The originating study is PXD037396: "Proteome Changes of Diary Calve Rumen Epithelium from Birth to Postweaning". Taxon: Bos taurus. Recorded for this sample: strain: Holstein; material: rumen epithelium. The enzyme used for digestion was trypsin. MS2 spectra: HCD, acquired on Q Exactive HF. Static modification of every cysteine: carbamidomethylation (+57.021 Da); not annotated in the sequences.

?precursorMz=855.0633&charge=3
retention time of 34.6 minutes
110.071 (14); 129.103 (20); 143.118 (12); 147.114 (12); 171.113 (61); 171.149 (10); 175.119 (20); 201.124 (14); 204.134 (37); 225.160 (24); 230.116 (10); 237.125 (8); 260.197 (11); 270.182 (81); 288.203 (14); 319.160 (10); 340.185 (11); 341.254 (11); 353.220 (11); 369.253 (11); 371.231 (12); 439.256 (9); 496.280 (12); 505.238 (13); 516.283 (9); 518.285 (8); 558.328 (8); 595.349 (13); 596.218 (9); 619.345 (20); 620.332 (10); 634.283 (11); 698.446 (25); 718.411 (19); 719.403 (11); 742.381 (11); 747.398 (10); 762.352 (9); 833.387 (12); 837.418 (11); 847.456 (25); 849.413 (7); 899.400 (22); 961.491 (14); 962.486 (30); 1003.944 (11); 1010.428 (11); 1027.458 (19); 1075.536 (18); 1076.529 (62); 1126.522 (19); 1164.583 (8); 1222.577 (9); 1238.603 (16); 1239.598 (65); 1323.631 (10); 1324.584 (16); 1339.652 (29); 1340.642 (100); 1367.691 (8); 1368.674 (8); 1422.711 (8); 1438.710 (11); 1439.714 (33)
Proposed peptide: KTQTVCN[Deamidated]FTDGALVQHQEWDGK (good, 95%)
Chemical formula: C110H167N31O38S | Theoretical neutral mass: 2562.1809 Da | Precursor mass error: -5.0 ppm | Intensity explained: 26% | Bond coverage: 13 of 21 | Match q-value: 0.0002 | From protein: Fatty acid-binding protein 5 (FABP5, P55052) | Position in protein: 82-103 | Protein's organism: Bos taurus | Residues whose order the peaks leave open: K1-V5, C6-N7, F8-D10, G11-A12
Ions assigned: y(1) (147.114) | y(2) (204.134) | y(3) (319.160) | y(4) (505.238) | y(5) (634.283) | y(6) (762.352) | y(7) (899.400) | y(8) (1027.458) | y(9) (1126.522) | y(10) (1239.598) | y(12) (1367.691) | b(5) (558.328) | b(7) (833.387) | b(12) (1324.584) | y(1)-H2O (129.103) | y(8)-NH3 (1010.428) | y(10)-NH3 (1222.577) | Imm-H (110.071)